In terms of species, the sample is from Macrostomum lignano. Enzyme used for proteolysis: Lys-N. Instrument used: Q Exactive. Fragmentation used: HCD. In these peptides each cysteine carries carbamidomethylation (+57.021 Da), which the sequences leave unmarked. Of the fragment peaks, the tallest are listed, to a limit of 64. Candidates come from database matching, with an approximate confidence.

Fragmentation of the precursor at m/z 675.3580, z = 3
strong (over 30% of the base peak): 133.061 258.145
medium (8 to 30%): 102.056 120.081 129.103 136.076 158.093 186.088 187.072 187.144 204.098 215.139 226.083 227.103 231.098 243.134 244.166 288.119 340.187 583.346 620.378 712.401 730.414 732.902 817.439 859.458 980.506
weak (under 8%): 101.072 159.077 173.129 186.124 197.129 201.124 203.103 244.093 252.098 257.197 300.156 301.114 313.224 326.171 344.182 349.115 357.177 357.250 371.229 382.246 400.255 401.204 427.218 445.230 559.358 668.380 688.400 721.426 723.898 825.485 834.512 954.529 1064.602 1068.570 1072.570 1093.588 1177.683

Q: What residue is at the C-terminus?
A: N (asparagine).

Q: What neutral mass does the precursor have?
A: 2023.052 Da [(m/z − 1.00728) × 3].

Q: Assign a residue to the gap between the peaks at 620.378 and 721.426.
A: A gap of 101.048 fits threonine (T), residue mass 101.048.

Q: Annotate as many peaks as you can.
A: [(133.06, "y1"), (129.10, "b2++"), (187.07, "y2-NH3"), (102.06, "imm E"), (204.10, "y2"), (186.09, "y2-H2O"), (732.90, "b13++"), (288.12, "internal TGE"), (136.08, "imm Y"), (620.38, "b5"), (344.18, "internal ITE"), (357.18, "internal LEN"), (1064.60, "b9"), (401.20, "internal ELTG"), (721.43, "b6"), (834.51, "b7"), (326.17, "internal ITE-H2O"), (300.16, "internal GEL"), (445.23, "internal TITE"), (301.11, "y3-NH3"), (668.38, "b12++"), (257.20, "b2"), (1177.68, "b10"), (723.90, "b13-H2O++")]

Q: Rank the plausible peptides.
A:
- KKYTVTITELTGELENAN (0.99)

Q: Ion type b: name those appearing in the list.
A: b2, b5, b6, b7, b9, b10, b12 and b13.